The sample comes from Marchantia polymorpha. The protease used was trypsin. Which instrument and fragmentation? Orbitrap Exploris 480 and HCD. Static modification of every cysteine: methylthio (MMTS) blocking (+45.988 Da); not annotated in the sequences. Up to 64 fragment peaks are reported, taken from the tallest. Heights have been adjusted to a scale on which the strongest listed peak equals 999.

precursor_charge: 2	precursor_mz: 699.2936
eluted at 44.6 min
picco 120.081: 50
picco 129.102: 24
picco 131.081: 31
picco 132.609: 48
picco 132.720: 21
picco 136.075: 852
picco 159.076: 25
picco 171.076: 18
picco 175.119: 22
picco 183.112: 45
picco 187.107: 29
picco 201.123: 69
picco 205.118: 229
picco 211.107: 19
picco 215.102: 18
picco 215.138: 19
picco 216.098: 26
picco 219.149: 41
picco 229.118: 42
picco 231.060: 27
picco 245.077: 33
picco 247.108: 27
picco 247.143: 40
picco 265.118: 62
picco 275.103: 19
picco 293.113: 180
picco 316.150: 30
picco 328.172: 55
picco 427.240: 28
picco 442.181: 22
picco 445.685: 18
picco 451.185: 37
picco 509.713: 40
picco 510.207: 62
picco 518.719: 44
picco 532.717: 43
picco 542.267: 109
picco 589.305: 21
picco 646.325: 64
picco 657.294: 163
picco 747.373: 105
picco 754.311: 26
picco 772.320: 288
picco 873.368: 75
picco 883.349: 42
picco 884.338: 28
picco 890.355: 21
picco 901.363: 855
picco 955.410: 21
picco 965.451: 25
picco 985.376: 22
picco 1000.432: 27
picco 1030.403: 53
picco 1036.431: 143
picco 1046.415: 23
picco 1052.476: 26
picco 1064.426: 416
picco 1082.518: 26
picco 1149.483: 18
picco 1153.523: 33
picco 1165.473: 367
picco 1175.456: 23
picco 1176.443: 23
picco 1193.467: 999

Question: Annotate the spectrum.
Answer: y2 +VS 205.118 | b3 +GNR 328.172 | b4 +V 427.240 | b5 +D 542.267 | b6 +D 657.294 | b7 +D 772.320 | b8 +E 901.363 | b8^2 451.185 | b9 +Y 1064.426 | b9^2 532.717 | b10 +E 1193.467 | y2-18 187.107 | y3-18 316.150 | b7-18 754.311 | b8-18 883.349 | b8-17 884.338 | b8-18^2 442.181 | b9-18 1046.415 | b10-18 1175.456 | b10-17 1176.443 | a8 873.368 | a9 1036.431 | a10 1165.473 | int(EV-28) 201.123 | int(EV-18) 211.107 | int(VD) 215.102 | int(EV) 229.118 | int(DD) 231.060 | int(DE) 245.077 | int(EY-28) 265.118 | int(EY-18) 275.103 | int(EY) 293.113 | Y immonium 136.075

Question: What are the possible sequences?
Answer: GNRVDDDEYEVS, probability 99%